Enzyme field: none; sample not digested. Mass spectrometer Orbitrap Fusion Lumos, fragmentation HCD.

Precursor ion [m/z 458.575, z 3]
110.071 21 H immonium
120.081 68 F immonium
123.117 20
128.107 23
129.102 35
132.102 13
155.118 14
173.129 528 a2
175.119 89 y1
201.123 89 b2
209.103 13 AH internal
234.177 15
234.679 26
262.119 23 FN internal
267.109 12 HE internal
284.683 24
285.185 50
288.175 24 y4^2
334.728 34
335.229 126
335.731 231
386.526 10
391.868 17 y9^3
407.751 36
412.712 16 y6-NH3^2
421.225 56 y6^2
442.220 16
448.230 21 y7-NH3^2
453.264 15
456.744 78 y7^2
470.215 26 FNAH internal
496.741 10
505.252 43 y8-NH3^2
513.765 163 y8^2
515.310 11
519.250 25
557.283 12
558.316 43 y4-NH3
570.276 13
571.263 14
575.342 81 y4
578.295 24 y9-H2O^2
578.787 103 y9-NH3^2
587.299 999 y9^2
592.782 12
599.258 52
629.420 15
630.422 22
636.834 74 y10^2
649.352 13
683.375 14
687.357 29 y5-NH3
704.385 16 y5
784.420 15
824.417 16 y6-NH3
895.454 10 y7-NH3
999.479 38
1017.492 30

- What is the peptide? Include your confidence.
  TVFNAHEPFRR - 0.99